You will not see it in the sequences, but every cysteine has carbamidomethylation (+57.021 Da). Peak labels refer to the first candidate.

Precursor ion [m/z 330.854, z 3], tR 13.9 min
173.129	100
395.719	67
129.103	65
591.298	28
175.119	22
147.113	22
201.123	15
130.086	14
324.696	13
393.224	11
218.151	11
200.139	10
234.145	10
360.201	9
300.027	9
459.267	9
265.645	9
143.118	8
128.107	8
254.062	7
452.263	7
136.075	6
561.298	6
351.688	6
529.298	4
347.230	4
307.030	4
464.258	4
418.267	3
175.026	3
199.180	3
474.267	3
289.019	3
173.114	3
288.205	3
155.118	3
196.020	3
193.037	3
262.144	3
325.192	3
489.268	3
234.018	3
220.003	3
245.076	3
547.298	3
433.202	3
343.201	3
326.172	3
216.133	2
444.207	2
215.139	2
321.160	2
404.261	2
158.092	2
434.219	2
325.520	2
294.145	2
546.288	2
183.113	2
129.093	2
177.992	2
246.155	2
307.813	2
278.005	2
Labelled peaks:
y1 +K: 147.113
y2 +S: 234.145
y3 +L: 347.230
y5 +ED: 591.298
y6++ +K: 360.201
y7++ +A: 395.719
y8++ +I: 452.263
b2 +SI: 201.123
b5 +AKE: 529.298
y1-H2O: 129.103
y1-NH3: 130.086
y2-H2O: 216.133
y6-NH3++: 351.688
b2-H2O: 183.113
a2: 173.129
internal AK: 200.139
internal ED: 245.076
internal AKED: 444.207
Likeliest peptide: SIAKEDLSK
Certainty: confident
Matched intensity: 63%; Cleavages seen: 8 of 8; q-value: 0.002; From protein: Uncharacterized protein (DDB_G0289679, Q54H66); Stretches of unproven order: none

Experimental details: Organism: Dictyostelium discoideum. The sample: strain: AX3; genotype: wild type; treatment: immunoprecipitation with anti-O-Ser-fucose antibody; extract: anti-FOS immunoprecipitate. Cleaved with trypsin. The fragmentation method was HCD, and the measurements were made on Q Exactive Plus.